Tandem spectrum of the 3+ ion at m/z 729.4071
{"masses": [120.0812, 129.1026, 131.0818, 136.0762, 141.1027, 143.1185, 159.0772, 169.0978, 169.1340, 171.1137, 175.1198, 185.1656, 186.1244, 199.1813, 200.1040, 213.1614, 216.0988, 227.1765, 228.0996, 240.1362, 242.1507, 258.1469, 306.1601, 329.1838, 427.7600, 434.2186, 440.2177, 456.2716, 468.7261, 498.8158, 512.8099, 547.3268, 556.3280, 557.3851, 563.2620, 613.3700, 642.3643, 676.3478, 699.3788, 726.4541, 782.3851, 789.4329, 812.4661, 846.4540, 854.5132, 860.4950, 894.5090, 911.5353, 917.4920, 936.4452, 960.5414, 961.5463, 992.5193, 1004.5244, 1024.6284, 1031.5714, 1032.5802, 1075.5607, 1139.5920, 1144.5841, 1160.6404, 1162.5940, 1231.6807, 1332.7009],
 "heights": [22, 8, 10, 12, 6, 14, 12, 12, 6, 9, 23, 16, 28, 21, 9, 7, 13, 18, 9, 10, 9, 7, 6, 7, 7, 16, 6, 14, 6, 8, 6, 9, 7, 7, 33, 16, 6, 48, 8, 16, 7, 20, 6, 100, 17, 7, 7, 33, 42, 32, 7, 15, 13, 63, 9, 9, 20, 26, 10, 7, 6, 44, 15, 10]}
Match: LVK[Carbamidomethyl]SQLQGLSASAGLLEQMR (likely, 65%); alternatively [Carbamidomethyl]-LVKSQLQGLSASAGLLEQMR (unlikely, 5%)
Precursor neutral mass: 2185.199 Da
Peaks accounted for under the best match: y7 (846.4540), y9 (1004.5244), y5 (676.3478), y11 (1162.5940), y8 (917.4920), y4 (563.2620), b8 (911.5353), y10 (1075.5607), y1 (175.1198), LL-CO internal (199.1813), y6 (789.4329), LL internal (227.1765), b7 (854.5132), b5 (613.3700), b6 (726.4541), y3 (434.2186), a2 (185.1656), b8++ (456.2716), GL-CO internal (143.1185), SQ internal (216.0988), SA internal (159.0772), SA-CO internal (131.0818), y13 (1332.7009), GLS-H2O internal (240.1362), b9 (1024.6284), GL internal (171.1137), QL internal (242.1507), b10-H2O++ (547.3268), b7++ (427.7600), y11-H2O (1144.5841), b10++ (556.3280), SQL internal (329.1838), GLS internal (258.1469), b2 (213.1614), b8-NH3 (894.5090), b9++ (512.8099), y2 (306.1601)

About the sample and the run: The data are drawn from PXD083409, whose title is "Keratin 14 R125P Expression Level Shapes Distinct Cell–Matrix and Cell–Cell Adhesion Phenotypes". Species sampled: Homo sapiens. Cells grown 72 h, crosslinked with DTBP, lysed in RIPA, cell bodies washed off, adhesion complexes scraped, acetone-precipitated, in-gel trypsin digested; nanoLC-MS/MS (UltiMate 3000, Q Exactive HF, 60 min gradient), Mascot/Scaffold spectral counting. Recorded for this sample: material: integrin adhesion complexes from keratinocytes; time: 72 h culture; extract: DTBP-crosslinked integrin adhesion complex isolation, in-gel trypsin digestion. For digestion, trypsin was used. The instrument used was Q Exactive HF.